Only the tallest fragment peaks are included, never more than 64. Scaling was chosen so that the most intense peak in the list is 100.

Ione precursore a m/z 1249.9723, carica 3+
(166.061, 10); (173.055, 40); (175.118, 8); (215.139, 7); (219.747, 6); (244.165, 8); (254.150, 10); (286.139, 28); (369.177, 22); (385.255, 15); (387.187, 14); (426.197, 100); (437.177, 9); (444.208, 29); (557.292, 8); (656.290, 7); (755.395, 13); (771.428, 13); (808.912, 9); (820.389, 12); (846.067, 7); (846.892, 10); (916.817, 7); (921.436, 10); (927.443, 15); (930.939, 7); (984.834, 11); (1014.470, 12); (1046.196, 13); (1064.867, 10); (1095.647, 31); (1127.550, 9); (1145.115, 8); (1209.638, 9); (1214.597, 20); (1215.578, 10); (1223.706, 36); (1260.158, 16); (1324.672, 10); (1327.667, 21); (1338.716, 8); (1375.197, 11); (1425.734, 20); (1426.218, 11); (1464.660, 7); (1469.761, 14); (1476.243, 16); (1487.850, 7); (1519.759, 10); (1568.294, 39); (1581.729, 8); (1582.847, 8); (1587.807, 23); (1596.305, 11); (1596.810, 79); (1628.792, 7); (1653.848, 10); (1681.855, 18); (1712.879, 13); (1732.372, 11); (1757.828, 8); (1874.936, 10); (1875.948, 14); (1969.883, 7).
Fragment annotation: 173.055: b1; 175.118: y1; 215.139: internal-IT; 286.139: b2; 369.177: b3-18; 385.255: y3; 387.187: b3; 426.197: b4-18; 444.208: b4; 557.292: b5; 771.428: y7; 1095.647: y10; 1223.706: y12; 1338.716: y13; 1469.761: y14; 1582.847: y15; 1587.807: y30-17(2+); 1596.305: y30(2+); 1874.936: y17; 1875.948: y17 iso1
Matches:
* (carb)-EITGIGPSTTTETETIAKYEIMDGAPVKGESIPIR 0.90
Modified residues: carbamylation on the N-terminus | Calculated monoisotopic mass: 3746.8924 Da | Error: +0.7 ppm | Share of listed intensity explained: 43% | Source protein: Vacuolar protein sorting-associated protein 26A (VPS26A, O75436) | Protein positions: 215-249 | Order not shown by the fragments: G6-K18, Y19-E20, G24-A25, P26-K28, G29-I32, P33-I34

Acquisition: The sample originates from Homo sapiens. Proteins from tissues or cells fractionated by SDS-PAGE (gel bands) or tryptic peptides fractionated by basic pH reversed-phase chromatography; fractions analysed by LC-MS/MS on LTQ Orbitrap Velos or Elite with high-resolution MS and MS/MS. Conditions of this sample: clinical group: histologically normal; time: fetal; material: testis; extract: basic reversed-phase peptide fractionation; method: basic reversed-phase fractionation, LTQ Orbitrap Elite; fraction: 04. The proteins were cleaved with trypsin. MS/MS fragmentation: HCD.